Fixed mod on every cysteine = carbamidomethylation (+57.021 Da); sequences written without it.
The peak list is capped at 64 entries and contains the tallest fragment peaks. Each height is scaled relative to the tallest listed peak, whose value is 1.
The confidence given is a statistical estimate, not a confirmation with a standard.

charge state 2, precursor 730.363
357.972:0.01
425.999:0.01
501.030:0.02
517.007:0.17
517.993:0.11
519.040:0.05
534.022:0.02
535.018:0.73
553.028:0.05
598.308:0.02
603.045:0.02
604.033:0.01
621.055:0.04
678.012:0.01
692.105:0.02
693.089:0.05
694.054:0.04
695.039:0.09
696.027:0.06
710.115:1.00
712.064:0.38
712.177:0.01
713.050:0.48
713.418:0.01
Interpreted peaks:
* 598.31 = y10++
Match: TYHEVIAINDER
Posterior probability: 60%

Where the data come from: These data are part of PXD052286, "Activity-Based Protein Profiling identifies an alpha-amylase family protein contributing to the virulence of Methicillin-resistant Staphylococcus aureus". Biological source: Staphylococcus aureus. Sample conditions: strain: USA300 JE2; material: cells; medium: tryptic soy agar with 100 mM MgCl2; time: 24 h growth; extract: streptavidin enrichment of probe-labelled proteins. The enzyme used for digestion was trypsin. Instrument: LTQ Orbitrap; fragmentation: CID.